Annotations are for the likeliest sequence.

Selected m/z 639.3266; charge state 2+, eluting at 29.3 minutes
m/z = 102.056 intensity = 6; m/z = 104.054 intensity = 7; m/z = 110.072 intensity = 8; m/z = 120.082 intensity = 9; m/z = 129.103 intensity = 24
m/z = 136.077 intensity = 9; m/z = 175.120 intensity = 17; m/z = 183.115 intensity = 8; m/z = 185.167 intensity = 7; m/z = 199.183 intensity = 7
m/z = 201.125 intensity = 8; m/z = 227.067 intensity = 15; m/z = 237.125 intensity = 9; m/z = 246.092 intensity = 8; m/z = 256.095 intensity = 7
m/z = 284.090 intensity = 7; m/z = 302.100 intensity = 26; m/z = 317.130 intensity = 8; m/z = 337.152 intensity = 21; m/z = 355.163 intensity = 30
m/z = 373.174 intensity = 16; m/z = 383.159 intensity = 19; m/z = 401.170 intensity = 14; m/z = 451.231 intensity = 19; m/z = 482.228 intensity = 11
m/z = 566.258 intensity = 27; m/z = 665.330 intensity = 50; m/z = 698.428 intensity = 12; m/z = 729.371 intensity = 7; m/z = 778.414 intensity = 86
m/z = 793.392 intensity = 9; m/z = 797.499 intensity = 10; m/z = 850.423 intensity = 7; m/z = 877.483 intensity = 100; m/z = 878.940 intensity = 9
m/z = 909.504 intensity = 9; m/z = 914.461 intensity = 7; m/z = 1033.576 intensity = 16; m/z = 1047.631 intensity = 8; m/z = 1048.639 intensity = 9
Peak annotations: 175.120 (y1), 451.231 (y3), 566.258 (y4), 665.330 (y5), 778.414 (y6), 877.483 (y7), 1033.576 (y9), 302.100 (b3), 401.170 (b4), 227.067 (b2-H2O), 284.090 (b3-H2O), 383.159 (b4-H2O), 482.228 (b5-H2O), 102.056 (a1), 373.174 (a4), 120.082 (F immonium)
Peptide matches:
  EDGVVLVDFER, 99%
PTMs: none | Calculated mass: 1276.6299 Da | Precursor error: +6.8 ppm | Explained intensity: 64% | Source protein: 4Fe-4S ferredoxin-type, iron-sulphur binding domain protein (DEACI_1723, A0A8S0X0I1) | Organism: Acididesulfobacillus acetoxydans | Observed mass: 1276.639 Da | Stretches of unproven order: E1-D2, F9-E10

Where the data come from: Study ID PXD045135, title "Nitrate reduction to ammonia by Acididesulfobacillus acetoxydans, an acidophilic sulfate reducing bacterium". The sample is from Acididesulfobacillus acetoxydans. The sample: strain: DSM 29876; material: cells; medium: anoxic basal medium with glycerol and yeast extract; time: mid-exponential phase; treatment: nitrate as electron acceptor (20 mM nitrate). Enzymatic digestion was performed using trypsin. Mass spectrometer Orbitrap Exploris 480, fragmentation HCD.